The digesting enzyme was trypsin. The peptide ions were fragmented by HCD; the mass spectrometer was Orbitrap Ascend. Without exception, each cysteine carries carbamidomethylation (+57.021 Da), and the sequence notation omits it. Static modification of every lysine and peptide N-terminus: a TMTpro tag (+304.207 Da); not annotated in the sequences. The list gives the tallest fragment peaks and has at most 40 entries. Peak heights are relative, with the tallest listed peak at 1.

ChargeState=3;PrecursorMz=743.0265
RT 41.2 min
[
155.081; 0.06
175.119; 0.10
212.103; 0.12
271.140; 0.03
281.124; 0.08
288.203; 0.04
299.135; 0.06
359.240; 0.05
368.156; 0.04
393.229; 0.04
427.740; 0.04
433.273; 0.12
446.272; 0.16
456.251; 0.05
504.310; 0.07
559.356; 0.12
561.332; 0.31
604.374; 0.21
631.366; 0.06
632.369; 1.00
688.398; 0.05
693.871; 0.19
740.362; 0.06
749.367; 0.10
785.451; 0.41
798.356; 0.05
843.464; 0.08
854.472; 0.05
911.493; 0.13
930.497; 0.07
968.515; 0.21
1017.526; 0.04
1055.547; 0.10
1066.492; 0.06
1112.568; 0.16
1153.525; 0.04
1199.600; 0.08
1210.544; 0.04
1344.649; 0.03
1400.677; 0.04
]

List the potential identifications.
QAGAPGGSSGSGGS(ph)PELSALR (99%)

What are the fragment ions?
internal PG (155.081), y1+ (175.119), internal PGG (212.103), y2+ (288.203), internal PGGS (299.135), y3+ (359.240), y7++ (393.229), y8-H3PO4++ (427.740), b1+ (433.273), y4+ (446.272), y9-H3PO4++ (456.251), b2+ (504.310), y5+ (559.356), b3+ (561.332), a4+ (604.374), b4+ (632.369), y6+ (688.398), y17-H3PO4++ (749.367), y7+ (785.451), y17++ (798.356), b7+ (843.464), y8-H3PO4+ (854.472), y9-H3PO4+ (911.493), b8+ (930.497), y10-H3PO4+ (968.515), b9+ (1017.526), y11-H3PO4+ (1055.547), y10+ (1066.492), y12-H3PO4+ (1112.568), y11+ (1153.525), y13-H3PO4+ (1199.600), y12+ (1210.544), b14-H3PO4+ (1344.649), y16-H3PO4+ (1400.677)

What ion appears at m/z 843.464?
At m/z 843.464: b7+, corresponding to the first 7 residues (QAGAPGG), charge 1+.

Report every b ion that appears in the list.
b1, b2, b3, b4, b7, b8 and b9.

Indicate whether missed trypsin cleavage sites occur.
It has none.

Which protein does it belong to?
Angiomotin-like protein 2 (AMOTL2, Q9Y2J4), residues 527 to 547.